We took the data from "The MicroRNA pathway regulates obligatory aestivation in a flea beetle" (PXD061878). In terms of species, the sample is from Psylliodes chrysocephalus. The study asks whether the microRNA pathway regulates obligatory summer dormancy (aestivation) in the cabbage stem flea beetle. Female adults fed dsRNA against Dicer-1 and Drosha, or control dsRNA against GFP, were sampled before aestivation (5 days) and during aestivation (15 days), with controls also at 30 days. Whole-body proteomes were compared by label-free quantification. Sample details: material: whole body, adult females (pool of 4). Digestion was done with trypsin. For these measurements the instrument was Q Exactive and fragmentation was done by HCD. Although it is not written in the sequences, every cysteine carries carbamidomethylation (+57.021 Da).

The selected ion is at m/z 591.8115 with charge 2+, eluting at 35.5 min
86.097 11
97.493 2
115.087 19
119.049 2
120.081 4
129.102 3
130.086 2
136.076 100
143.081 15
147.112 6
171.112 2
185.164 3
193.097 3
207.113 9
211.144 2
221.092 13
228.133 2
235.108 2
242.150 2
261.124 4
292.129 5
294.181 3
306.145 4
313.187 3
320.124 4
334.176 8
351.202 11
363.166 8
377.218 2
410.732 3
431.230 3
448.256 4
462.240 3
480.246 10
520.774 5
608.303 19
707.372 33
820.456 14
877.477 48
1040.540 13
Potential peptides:
1. AAYGLVQEGFK, 99%
Precursor error: +0.3 ppm
Share of listed intensity explained: 92%
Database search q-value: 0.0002
Species: Psylliodes chrysocephalus
Order not fixed by the main ion series: none
Fragment ions:
* 86.097 = Imm-L/I
* 115.087 = a2
* 120.081 = Imm-F
* 129.102 = y1-H2O
* 130.086 = y1-NH3
* 136.076 = Imm-Y
* 143.081 = b2
* 147.112 = y1
* 171.112 = GL internal
* 193.097 = YG-CO internal
* 207.113 = AY-CO internal
* 221.092 = YG internal
* 228.133 = VQ internal
* 235.108 = AY internal
* 292.129 = AYG internal
* 294.181 = y2
* 306.145 = b3
* 334.176 = y3-NH3
* 351.202 = y3
* 363.166 = b4
* 410.732 = y7++
* 480.246 = y4
* 520.774 = y9++
* 608.303 = y5
* 707.372 = y6
* 820.456 = y7
* 877.477 = y8
* 1040.540 = y9